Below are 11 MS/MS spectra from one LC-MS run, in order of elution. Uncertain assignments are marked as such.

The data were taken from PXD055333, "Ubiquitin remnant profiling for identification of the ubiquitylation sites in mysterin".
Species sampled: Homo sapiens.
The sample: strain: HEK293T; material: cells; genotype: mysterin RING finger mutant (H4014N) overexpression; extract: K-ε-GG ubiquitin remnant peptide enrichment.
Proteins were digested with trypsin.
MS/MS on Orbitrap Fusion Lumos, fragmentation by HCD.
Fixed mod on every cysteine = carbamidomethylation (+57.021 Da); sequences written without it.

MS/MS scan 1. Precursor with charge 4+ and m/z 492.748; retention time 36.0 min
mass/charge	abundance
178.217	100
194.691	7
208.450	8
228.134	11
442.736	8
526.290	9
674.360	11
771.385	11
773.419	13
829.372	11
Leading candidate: VQAQK[GG]FSHVAGDSSHQK (weak)
Labelled peaks:
228.134,b2
771.385,y13++
829.372,y8

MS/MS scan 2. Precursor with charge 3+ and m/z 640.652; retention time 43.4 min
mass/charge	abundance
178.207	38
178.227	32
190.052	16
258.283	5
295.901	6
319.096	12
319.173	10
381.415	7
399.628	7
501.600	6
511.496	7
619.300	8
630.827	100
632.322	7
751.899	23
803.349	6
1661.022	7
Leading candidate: [Acetyl]-M[Oxidation]EVK[GG]PPPGRPQPDSGR (strong)
Labelled peaks:
190.052,b1
319.096,b2
319.173,y3
501.600,y13+++
630.827,y12++
751.899,y13++

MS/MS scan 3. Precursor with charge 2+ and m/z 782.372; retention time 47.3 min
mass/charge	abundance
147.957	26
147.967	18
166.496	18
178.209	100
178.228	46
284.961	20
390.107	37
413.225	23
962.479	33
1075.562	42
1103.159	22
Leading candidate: CNDVINAK[GG]SICR (strong)
Labelled peaks:
390.107,b3
962.479,y7
1075.562,y8

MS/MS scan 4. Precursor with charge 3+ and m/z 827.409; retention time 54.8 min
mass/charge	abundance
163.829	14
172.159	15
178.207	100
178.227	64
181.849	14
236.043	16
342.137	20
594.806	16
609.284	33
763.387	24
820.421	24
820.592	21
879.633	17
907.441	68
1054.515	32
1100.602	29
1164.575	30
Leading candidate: GQQHASVGAAFYVTGVTNQK[GG]M[Oxidation]R (weak)
Labelled peaks:
609.284,b6
907.441,b10
1054.515,b11
1164.575,y9

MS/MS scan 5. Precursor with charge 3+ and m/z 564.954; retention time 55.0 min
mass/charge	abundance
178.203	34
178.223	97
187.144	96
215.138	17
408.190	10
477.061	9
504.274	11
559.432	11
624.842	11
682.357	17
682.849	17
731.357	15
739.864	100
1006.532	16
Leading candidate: TIDDLEDKLK[GG]CTK (weak) / TIDDLEDK[GG]LKCTK (weak)
Labelled peaks for the leading candidate:
187.144,a2
215.138,b2
408.190,y3
624.842,y9++
682.357,y10++
731.357,y11-NH3++
739.864,y11++
1006.532,y7

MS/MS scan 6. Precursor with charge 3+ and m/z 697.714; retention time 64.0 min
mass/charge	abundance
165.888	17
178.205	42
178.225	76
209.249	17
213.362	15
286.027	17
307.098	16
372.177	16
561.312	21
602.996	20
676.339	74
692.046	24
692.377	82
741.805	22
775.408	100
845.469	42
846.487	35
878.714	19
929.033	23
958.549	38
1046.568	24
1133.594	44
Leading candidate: YAPRPIFISGTIVDK[GG]SGR (strong)
Labelled peaks:
561.312,y4
676.339,y5
692.046,precursor-NH3+++
775.408,y6
845.469,b7
958.549,b8
1046.568,y9
1133.594,y10

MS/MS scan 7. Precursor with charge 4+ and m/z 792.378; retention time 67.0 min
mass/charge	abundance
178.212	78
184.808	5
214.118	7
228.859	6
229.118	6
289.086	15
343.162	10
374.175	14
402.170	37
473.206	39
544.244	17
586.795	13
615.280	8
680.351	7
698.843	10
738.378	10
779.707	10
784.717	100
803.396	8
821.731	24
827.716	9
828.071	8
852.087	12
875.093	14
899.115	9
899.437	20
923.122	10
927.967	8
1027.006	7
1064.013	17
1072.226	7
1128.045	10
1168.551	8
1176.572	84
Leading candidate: [Acetyl]-MDLAAAAEPGAGSQHLEVRDEVAEK[GG]CQK (moderate) / [Acetyl]-MDLAAAAEPGAGSQHLEVRDEVAEKCQK[GG] (very weak)
Labelled peaks for the leading candidate:
214.118,AAA internal
229.118,DL internal
289.086,b2
343.162,AAAE internal
374.175,a3
402.170,b3
473.206,b4
544.244,b5
615.280,b6
784.717,y20+++
875.093,y23+++
927.967,y14++
1064.013,y17++
1128.045,y19++
1176.572,y20++

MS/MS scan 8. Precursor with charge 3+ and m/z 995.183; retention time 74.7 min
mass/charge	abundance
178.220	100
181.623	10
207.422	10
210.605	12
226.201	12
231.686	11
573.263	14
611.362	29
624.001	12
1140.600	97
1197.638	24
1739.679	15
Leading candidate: LLAEYNATQM[Oxidation]KM[Oxidation]K[GG]QRLSQLESQVK (very weak) / LLAEYNATQM[Oxidation]K[GG]M[Oxidation]KQRLSQLESQVK (very weak)
Labelled peaks for the leading candidate:
1140.600,y18++
1197.638,b19++

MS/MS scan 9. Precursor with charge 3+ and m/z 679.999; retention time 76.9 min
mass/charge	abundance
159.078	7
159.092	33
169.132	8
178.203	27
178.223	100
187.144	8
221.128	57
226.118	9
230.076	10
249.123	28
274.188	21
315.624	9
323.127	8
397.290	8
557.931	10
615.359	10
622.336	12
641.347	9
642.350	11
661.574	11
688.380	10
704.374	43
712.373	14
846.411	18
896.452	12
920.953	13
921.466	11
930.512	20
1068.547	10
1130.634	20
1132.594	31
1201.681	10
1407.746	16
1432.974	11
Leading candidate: NDWTNPEINK[GG]AVLHLC (strong)
Labelled peaks:
159.092,imm. W
230.076,b2
641.347,y5
704.374,y11++
712.373,y6
896.452,y14-NH3++
921.466,b15-H2O++
1068.547,y8
1407.746,y11

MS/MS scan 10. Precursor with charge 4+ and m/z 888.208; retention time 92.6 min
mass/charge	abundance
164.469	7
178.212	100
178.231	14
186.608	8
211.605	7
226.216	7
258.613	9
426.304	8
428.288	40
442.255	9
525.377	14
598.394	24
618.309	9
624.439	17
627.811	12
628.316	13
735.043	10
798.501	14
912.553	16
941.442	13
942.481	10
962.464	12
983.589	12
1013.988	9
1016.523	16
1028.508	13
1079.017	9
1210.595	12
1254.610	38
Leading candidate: KAILVVFANK[GG]QDMEQAMTSSEMANSLGLPALK (strong)
Labelled peaks:
426.304,b4
428.288,y4
525.377,b5
598.394,y6
624.439,b6
912.553,y9
942.481,b16-NH3++
983.589,y10
1016.523,b17++

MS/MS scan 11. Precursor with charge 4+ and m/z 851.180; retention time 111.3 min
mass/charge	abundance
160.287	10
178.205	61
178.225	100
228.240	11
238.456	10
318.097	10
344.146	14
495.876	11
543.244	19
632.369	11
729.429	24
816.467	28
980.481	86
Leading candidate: DDIQALDIFLANLPEAK[GG]CSEEVSPMQLIK (weak)
Labelled peaks:
344.146,b3
543.244,b5
729.429,y6
816.467,y7
980.481,y16++